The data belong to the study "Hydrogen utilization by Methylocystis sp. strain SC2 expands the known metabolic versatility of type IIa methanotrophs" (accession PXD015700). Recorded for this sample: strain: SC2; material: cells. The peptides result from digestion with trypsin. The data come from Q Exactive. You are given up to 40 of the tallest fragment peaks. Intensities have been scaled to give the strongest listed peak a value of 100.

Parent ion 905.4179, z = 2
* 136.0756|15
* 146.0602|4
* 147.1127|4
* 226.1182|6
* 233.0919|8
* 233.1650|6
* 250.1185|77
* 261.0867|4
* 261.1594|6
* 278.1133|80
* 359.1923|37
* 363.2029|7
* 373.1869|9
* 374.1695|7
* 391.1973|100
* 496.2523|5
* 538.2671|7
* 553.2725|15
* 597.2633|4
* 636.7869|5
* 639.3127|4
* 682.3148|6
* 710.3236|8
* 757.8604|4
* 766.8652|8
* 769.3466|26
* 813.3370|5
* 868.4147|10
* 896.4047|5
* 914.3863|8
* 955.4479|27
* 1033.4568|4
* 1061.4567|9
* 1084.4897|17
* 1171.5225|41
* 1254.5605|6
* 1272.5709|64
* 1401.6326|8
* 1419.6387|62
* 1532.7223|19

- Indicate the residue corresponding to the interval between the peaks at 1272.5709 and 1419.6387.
  gap=147.0678; residue=phenylalanine (F); residue mass=147.0684

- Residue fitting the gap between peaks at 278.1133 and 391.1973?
  Gap 113.0840: leucine or isoleucine (L/I), residue mass 113.0841.

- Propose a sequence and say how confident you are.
  NYLFTSESVSEGHPDK (confidence 99%)

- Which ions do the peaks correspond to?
  147.11: y1
359.19: y3
496.25: y4
553.27: y5
682.31: y6
769.35: y7
868.41: y8
955.45: y9
1084.49: y10
1171.52: y11
1272.57: y12
636.79: y12(2+)
1419.64: y13
710.32: y13(2+)
1532.72: y14
766.87: y14(2+)
278.11: b2
391.20: b3
538.27: b4
639.31: b5
1254.56: y12-H2O
1401.63: y13-H2O
757.86: y14-H2O(2+)
261.09: b2-NH3
373.19: b3-H2O
374.17: b3-NH3
250.12: a2
363.20: a3
896.40: precursor-H2O(2+)
233.17: internal LF-CO
261.16: internal LF
136.08: immonium Y

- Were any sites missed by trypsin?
  None were missed.